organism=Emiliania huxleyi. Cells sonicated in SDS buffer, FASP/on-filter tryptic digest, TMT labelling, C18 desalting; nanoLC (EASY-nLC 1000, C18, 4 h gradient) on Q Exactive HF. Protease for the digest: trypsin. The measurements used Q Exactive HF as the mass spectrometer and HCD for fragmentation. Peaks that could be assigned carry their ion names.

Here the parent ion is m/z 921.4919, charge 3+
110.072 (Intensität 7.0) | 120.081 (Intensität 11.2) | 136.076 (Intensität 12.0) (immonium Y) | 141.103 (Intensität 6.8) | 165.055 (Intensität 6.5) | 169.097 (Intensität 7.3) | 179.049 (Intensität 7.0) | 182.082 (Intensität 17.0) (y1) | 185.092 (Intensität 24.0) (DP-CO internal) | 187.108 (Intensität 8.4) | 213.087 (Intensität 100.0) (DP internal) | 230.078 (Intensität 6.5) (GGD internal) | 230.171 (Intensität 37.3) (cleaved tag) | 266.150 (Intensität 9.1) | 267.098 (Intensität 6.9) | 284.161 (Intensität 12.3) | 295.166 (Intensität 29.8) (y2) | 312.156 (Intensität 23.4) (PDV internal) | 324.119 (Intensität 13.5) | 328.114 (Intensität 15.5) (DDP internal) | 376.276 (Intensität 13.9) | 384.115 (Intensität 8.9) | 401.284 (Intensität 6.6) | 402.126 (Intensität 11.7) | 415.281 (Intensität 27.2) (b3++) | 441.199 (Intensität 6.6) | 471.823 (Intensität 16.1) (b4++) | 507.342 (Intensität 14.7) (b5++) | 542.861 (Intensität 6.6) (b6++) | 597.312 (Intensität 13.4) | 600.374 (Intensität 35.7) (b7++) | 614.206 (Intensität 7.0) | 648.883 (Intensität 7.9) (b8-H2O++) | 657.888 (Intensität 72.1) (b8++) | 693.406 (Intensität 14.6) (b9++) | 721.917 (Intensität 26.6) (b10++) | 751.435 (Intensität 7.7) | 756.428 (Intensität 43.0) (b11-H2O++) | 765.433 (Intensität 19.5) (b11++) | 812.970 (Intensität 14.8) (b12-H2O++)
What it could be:
- [TMT6plex]-LK[TMT6plex]EIAADDAGSLIGGGDDPDVIY, 0.99
PTMs: a TMT 6/10/11-plex tag on the N-terminus and a TMT 6/10/11-plex tag on K2
Formula: C116[13C]8H198N26[15N]2O42
Monoisotopic mass: 2761.4428 Da
Precursor error: +4.0 ppm
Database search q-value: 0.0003